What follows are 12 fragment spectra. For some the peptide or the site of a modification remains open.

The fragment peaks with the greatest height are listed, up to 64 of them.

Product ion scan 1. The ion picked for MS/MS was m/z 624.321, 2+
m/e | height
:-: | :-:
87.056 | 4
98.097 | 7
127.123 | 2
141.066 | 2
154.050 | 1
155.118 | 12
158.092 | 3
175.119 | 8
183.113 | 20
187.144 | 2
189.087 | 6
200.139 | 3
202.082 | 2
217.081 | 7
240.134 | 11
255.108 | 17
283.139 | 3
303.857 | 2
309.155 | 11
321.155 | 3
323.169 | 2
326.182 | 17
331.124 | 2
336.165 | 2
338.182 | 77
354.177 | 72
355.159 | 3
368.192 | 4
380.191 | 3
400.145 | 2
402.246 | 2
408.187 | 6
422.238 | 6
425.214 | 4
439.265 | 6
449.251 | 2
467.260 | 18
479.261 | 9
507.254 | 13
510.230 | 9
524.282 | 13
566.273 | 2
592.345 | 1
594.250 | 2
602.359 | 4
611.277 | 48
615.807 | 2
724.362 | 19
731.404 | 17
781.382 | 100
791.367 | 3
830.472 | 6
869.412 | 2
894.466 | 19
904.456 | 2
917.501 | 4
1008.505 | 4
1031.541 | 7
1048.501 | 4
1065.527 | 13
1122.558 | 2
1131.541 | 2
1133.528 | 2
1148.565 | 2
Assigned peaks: 175.119 [y1] | 338.182 [y2] | 510.230 [y4] | 611.277 [y5] | 724.362 [y6] | 781.382 [y7] | 894.466 [y8] | 1008.505 [y9] | 1065.527 [y10] | 1122.558 [y11] | 183.113 [b2] | 240.134 [b3] | 354.177 [b4] | 467.260 [b5] | 524.282 [b6] | 158.092 [y1-NH3] | 321.155 [y2-NH3] | 594.250 [y5-NH3] | 1048.501 [y10-NH3] | 336.165 [b4-H2O] | 449.251 [b5-H2O] | 507.254 [b6-NH3] | 98.097 [a1] | 155.118 [a2] | 326.182 [a4] | 439.265 [a5] | 615.807 [precursor-NH3^2+] | 87.056 [Imm-N]
Top candidate: [Delta:H(2)C(2)]-VGGNLGITGDYR 0.85
Matched intensity: 76% | Bonds covered: 10 of 11 | Organism: Nitrososphaera viennensis | Precursor neutral mass: 1246.627 Da

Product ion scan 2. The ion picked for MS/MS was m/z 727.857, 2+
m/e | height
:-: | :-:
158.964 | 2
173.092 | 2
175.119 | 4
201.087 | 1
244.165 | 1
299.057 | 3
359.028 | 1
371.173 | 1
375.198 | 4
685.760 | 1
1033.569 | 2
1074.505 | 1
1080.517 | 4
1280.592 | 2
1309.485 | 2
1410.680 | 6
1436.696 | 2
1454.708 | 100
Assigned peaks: -
Top candidate: unidentified
Precursor neutral mass: 1453.699 Da

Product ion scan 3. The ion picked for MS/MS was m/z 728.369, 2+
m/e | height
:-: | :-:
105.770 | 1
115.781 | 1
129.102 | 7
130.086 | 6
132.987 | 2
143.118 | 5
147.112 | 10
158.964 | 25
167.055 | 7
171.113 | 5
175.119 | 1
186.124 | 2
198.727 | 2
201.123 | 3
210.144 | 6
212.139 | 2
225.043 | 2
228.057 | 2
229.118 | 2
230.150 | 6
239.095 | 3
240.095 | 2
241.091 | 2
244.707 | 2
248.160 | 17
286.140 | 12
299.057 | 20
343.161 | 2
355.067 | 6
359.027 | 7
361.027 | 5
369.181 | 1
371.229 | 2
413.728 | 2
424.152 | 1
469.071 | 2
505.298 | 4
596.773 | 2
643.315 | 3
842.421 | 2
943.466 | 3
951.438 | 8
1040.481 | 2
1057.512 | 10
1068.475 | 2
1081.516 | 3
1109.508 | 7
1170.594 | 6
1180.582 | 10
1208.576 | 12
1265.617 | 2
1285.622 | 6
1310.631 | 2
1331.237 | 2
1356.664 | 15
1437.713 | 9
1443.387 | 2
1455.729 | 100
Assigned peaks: 147.112 [y1] | 248.160 [y2] | 505.298 [y5] | 842.421 [y8] | 943.466 [y9] | 1057.512 [y10] | 1170.594 [y11] | 1285.622 [y12] | 643.315 [y12^2+] | 1356.664 [y13] | 171.113 [b2] | 286.140 [b3] | 951.438 [b9] | 1109.508 [b11] | 1208.576 [b12] | 129.102 [y1-H2O] | 130.086 [y1-NH3] | 230.150 [y2-H2O] | 1040.481 [y10-NH3] | 143.118 [a2] | 1081.516 [a11] | 1180.582 [a12] | 1455.729 [precursor] | 343.161 [internal DIN]
Top candidate: VADINTSLDSAVTK and a sodium ion in place of a proton (+21.982 Da), position not fixed by the fragments 0.90
Organism: Nitrososphaera viennensis | Precursor neutral mass: 1454.723 Da

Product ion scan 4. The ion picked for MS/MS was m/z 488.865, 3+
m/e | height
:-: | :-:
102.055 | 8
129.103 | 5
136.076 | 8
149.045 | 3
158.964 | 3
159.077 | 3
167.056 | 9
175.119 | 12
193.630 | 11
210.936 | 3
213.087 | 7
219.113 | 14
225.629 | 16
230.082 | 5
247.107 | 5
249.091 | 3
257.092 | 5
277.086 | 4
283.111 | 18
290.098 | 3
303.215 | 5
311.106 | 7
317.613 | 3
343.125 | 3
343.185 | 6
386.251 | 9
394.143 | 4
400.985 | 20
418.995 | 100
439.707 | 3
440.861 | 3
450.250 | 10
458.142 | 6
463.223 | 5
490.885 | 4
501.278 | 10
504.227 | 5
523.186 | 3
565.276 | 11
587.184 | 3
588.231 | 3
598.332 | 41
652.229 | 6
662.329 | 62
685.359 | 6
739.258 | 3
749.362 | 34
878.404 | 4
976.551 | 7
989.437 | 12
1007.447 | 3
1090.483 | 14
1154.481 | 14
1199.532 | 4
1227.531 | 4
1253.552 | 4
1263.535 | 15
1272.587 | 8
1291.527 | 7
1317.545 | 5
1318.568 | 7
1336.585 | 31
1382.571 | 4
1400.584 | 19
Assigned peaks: 175.119 [y1] | 303.215 [y2] | 450.250 [y3] | 225.629 [y3^2+] | 565.276 [y4] | 662.329 [y5] | 749.362 [y6] | 878.404 [y7] | 439.707 [y7^2+] | 1007.447 [y8] | 504.227 [y8^2+] | 458.142 [b3] | 587.184 [b4] | 386.251 [y3-CH4SO] | 193.630 [y3-CH4SO^2+] | 501.278 [y4-CH4SO] | 598.332 [y5-CH4SO] | 685.359 [y6-CH4SO] | 989.437 [y8-H2O] | 102.055 [Imm-E] | 136.076 [Imm-Y]
Top candidate: MYM[Dioxidation]EESPDM[Oxidation]KR 0.55; else M[Dioxidation]YMEESPDM[Oxidation]KR 0.35
Organism: Nitrososphaera viennensis | Precursor neutral mass: 1463.573 Da

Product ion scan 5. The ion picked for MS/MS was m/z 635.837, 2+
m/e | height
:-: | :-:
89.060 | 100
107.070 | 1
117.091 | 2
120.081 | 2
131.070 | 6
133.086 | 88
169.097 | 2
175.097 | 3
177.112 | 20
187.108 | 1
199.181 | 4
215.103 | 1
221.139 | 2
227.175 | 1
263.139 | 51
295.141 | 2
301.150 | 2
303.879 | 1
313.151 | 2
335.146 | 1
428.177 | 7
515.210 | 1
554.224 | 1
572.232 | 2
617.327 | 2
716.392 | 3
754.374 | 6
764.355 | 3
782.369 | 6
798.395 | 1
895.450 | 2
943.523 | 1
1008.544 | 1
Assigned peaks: 263.139 [y2] | 617.327 [y6] | 227.175 [b2] | 798.395 [b8] | 895.450 [b9] | 199.181 [a2] | 120.081 [Imm-F]
Top candidate: LIPSQDSGPLPF 0.90
Matched intensity: 19% | Bonds covered: 5 of 11 | Organism: Nitrososphaera viennensis | Precursor neutral mass: 1269.659 Da

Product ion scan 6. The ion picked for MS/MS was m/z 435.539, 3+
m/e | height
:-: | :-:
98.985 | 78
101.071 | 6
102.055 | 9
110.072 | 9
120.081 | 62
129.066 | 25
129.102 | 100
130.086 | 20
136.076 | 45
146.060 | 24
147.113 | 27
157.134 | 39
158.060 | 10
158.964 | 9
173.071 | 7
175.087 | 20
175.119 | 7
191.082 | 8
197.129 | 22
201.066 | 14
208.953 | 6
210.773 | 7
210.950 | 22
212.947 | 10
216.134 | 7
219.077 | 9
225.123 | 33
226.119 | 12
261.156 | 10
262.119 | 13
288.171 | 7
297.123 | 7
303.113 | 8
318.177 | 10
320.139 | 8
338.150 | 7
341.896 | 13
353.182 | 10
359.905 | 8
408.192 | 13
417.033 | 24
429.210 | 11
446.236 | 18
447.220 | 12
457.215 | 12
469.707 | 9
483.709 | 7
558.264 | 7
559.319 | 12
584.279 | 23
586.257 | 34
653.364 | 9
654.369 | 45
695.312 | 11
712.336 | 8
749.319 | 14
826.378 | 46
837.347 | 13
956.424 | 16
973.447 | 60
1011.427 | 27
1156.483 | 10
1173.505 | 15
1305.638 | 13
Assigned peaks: 147.113 [y1] | 261.156 [y2] | 318.177 [y3] | 447.220 [y4] | 584.279 [y5] | 712.336 [y6] | 826.378 [y7] | 973.447 [y8] | 129.102 [y1-H2O] | 130.086 [y1-NH3] | 429.210 [y4-H2O] | 695.312 [y6-NH3] | 956.424 [y8-NH3] | 1173.505 [y9-H2O] | 101.071 [Imm-Q] | 102.055 [Imm-E] | 110.072 [Imm-H] | 120.081 [Imm-F]
Top candidate: IW[Dioxidation]FNQHEGNK 0.90
Matched intensity: 37% | Bonds covered: 8 of 9 | Organism: Nitrososphaera viennensis | Precursor neutral mass: 1303.595 Da

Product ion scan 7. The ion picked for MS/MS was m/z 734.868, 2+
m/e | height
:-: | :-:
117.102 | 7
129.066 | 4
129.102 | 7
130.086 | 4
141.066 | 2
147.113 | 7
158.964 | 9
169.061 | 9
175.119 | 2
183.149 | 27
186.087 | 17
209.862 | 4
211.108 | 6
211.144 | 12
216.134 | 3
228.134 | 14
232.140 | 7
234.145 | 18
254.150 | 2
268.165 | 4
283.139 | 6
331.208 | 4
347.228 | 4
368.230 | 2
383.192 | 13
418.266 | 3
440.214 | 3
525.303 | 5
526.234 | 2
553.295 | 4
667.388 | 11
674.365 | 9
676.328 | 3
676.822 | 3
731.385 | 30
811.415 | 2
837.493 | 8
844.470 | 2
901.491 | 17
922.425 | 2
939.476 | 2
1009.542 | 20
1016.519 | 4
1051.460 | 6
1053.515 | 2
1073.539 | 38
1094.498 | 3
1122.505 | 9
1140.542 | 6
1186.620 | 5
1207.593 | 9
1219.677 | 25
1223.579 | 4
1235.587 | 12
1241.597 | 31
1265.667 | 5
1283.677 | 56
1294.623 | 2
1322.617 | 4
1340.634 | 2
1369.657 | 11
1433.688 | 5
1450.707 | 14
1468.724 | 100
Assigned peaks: 147.113 [y1] | 234.145 [y2] | 347.228 [y3] | 418.266 [y4] | 811.415 [y7] | 939.476 [y8] | 1053.515 [y9] | 1140.542 [y10] | 1241.597 [y11] | 1369.657 [y12] | 228.134 [b2] | 922.425 [b8] | 1051.460 [b9] | 1122.505 [b10] | 1235.587 [b11] | 1322.617 [b12] | 129.102 [y1-H2O] | 130.086 [y1-NH3] | 216.134 [y2-H2O] | 1223.579 [y11-H2O] | 676.328 [y12-H2O^2+] | 676.822 [y12-NH3^2+] | 211.108 [b2-NH3] | 1207.593 [a11] | 1294.623 [a12] | 1468.724 [precursor]
Top candidate: VQTSNQIEEALSK + a sodium ion in place of a proton (+21.982 Da) (site open) 0.90
Organism: Nitrososphaera viennensis | Precursor neutral mass: 1467.721 Da

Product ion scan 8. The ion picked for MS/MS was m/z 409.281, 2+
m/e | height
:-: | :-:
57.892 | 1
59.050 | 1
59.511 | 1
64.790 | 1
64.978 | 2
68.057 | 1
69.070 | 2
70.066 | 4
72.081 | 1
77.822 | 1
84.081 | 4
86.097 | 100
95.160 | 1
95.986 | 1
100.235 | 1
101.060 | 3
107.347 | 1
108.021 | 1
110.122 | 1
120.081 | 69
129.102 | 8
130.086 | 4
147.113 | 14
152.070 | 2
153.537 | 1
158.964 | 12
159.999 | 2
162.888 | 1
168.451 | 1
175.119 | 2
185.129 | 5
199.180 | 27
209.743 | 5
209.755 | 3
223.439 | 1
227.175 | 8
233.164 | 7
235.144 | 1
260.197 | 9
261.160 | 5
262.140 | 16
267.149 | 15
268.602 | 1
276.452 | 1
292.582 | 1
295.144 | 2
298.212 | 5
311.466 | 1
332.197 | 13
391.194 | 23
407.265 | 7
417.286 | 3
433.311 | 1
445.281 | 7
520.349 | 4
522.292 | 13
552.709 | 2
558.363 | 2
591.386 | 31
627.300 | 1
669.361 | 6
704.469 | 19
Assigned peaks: 147.113 [y1] | 260.197 [y2] | 407.265 [y3] | 520.349 [y4] | 591.386 [y5] | 704.469 [y6] | 227.175 [b2] | 298.212 [b3] | 558.363 [b5] | 129.102 [y1-H2O] | 130.086 [y1-NH3] | 199.180 [a2] | 185.129 [internal LA] | 233.164 [internal LF-CO] | 261.160 [internal LF] | 332.197 [internal ALF] | 445.281 [internal LALF] | 84.081 [Imm-K-NH3] | 86.097 [Imm-L/I] | 120.081 [Imm-F]
Top candidate: ILALFLK 0.99
Matched intensity: 70% | Bonds covered: 6 of 6 | Organism: Nitrososphaera viennensis | Precursor neutral mass: 816.547 Da

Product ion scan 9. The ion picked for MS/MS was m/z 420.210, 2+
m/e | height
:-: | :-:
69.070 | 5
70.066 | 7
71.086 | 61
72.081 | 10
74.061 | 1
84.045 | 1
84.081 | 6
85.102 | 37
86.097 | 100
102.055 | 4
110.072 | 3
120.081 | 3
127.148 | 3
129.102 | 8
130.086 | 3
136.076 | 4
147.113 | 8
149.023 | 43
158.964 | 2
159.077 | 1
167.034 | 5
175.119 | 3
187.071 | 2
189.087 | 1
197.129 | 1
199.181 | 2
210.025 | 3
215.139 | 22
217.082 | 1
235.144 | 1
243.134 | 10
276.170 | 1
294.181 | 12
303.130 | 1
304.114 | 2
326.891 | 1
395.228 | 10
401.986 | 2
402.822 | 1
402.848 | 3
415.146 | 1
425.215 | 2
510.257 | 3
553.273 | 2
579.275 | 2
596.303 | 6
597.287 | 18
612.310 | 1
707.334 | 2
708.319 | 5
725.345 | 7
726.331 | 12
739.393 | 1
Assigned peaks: 147.113 [y1] | 294.181 [y2] | 395.228 [y3] | 510.257 [y4] | 597.287 [y5] | 726.331 [y6] | 243.134 [b2] | 129.102 [y1-H2O] | 130.086 [y1-NH3] | 276.170 [y2-H2O] | 579.275 [y5-H2O] | 708.319 [y6-H2O] | 215.139 [a2] | 189.087 [internal ES-CO] | 217.082 [internal ES] | 304.114 [internal SN[Deamidated]T] | 74.061 [Imm-T] | 84.045 [Imm-E-H2O] | 84.081 [Imm-K-NH3] | 86.097 [Imm-L/I] | 102.055 [Imm-E] | 120.081 [Imm-F]
Top candidate: IESN[Deamidated]TFK 0.99
Matched intensity: 51% | Bonds covered: 6 of 6 | Organism: Nitrososphaera viennensis | Precursor neutral mass: 838.405 Da

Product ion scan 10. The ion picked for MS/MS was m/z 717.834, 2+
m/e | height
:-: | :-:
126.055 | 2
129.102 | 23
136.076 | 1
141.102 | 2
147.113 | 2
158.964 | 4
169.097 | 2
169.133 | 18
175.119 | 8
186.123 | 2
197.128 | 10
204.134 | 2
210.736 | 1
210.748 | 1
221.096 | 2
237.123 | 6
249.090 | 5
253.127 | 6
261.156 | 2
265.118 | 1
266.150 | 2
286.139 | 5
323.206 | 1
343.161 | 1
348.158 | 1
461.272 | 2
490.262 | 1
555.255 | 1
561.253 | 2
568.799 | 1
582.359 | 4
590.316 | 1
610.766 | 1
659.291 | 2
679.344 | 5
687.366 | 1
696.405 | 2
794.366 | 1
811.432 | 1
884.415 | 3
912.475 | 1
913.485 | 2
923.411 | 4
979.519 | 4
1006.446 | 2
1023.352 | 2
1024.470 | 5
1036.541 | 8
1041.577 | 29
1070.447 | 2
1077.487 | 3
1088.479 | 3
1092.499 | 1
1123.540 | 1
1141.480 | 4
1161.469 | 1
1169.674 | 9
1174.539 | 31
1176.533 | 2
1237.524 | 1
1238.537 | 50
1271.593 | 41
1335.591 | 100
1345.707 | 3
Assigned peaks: 175.119 [y1] | 679.344 [y5] | 794.366 [y6] | 923.411 [y7] | 1070.447 [y8] | 1141.480 [y9] | 1238.537 [y10] | 1335.591 [y11] | 197.128 [b2] | 1006.446 [y8-CH4SO] | 1077.487 [y9-CH4SO] | 1174.539 [y10-CH4SO] | 610.766 [y10-H2O^2+] | 1271.593 [y11-CH4SO] | 659.291 [y11-H2O^2+] | 169.133 [a2] | 141.102 [internal PA-CO] | 169.097 [internal PA] | 266.150 [internal PPA]
Top candidate: VPPAM[Oxidation]EDLM[Dioxidation]IDR 0.85
Matched intensity: 64% | Bonds covered: 8 of 11 | Organism: Nitrososphaera viennensis | Precursor neutral mass: 1433.653 Da

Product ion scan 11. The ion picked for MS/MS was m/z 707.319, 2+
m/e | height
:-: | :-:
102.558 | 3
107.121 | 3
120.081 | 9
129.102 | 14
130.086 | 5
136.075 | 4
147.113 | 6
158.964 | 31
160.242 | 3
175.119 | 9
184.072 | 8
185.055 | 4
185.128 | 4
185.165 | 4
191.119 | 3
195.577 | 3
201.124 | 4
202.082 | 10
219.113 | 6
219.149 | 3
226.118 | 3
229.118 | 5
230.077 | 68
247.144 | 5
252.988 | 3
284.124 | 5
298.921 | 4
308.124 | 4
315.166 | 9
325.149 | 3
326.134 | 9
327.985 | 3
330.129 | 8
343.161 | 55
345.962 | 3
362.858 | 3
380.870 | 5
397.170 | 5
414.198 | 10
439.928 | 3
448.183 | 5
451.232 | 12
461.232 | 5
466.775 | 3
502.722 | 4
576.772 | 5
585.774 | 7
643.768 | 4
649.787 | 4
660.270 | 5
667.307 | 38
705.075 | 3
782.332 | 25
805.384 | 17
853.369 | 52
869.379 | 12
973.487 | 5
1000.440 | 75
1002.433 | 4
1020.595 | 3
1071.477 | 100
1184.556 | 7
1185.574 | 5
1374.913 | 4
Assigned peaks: 175.119 [y1] | 451.232 [y3] | 667.307 [y5] | 782.332 [y6] | 853.369 [y7] | 1000.440 [y8] | 1071.477 [y9] | 1184.556 [y10] | 230.077 [b2] | 343.161 [b3] | 414.198 [b4] | 325.149 [b3-H2O] | 326.134 [b3-NH3] | 397.170 [b4-NH3] | 202.082 [a2] | 315.166 [a3] | 185.128 [internal IA] | 191.119 [internal AF-CO] | 201.124 [internal DI-CO] | 219.113 [internal AF] | 229.118 [internal DI] | 120.081 [Imm-F]
Top candidate: NDIAFADTDM[Dioxidation]LR 0.90
Matched intensity: 69% | Bonds covered: 8 of 11 | Organism: Nitrososphaera viennensis | Precursor neutral mass: 1412.623 Da

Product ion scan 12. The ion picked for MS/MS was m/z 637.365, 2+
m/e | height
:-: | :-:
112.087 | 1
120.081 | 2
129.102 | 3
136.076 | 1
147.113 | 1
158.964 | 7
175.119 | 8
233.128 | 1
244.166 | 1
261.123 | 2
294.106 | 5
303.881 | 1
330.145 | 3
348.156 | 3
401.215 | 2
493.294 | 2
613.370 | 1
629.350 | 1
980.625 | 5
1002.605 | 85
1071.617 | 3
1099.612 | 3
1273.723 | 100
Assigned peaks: -
Top candidate: not identified
Precursor neutral mass: 1272.715 Da

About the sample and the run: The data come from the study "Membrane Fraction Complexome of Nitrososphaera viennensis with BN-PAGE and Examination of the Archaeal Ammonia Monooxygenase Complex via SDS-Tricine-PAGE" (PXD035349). The sample was sourced from Nitrososphaera viennensis EN76. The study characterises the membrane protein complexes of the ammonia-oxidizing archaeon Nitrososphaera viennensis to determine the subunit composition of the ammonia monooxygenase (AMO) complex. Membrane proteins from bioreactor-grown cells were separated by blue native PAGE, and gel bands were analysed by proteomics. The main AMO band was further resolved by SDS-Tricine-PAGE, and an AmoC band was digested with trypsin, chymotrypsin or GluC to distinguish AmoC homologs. Protease used: trypsin. Instrument: Q Exactive HF. Fragment m/z values are singly charged equivalents where a charge could be assigned, and as recorded otherwise.